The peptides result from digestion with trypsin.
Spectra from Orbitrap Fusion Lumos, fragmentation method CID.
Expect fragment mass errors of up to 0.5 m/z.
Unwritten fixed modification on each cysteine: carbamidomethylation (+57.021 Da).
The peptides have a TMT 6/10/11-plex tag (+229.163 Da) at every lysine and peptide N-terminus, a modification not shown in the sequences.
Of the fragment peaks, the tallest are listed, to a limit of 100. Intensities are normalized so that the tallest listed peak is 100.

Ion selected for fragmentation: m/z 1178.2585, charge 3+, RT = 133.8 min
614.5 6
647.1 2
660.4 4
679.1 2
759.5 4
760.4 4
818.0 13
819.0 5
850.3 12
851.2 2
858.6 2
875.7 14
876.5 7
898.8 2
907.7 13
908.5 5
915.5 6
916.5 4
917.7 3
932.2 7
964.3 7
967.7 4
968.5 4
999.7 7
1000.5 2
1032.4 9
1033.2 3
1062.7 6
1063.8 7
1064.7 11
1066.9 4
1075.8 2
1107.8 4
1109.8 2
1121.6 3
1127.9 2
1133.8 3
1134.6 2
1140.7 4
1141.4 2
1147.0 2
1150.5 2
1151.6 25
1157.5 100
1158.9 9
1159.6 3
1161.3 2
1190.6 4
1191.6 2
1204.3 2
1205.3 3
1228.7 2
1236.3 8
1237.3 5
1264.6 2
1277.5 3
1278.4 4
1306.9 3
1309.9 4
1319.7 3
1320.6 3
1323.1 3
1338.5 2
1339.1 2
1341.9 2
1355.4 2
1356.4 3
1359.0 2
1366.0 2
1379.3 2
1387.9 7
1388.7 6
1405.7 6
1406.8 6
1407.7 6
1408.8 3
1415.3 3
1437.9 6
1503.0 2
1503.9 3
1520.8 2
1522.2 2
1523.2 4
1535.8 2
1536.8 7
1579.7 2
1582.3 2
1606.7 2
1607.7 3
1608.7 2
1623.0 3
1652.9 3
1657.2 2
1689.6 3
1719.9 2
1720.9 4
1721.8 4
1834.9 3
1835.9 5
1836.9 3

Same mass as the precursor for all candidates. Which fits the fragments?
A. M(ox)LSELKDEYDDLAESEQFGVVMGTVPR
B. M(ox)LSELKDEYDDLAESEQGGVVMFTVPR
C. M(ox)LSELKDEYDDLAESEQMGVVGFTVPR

Candidate A.

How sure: confident
Fragment matches:
* 759.5 = y7
* 850.3 = b10 2+
* 858.6 = y8
* 907.7 = b11 2+
* 915.5 = y9
* 916.5 = y9 iso1
* 1062.7 = y10
* 1121.6 = y20 2+
* 1158.9 = b6-H2O
* 1190.6 = y11
* 1191.6 = y11 iso1
* 1319.7 = y12
* 1406.8 = y13
* 1407.7 = y13 iso1
* 1535.8 = y14
* 1606.7 = y15
* 1607.7 = y15 iso1
* 1719.9 = y16
* 1834.9 = y17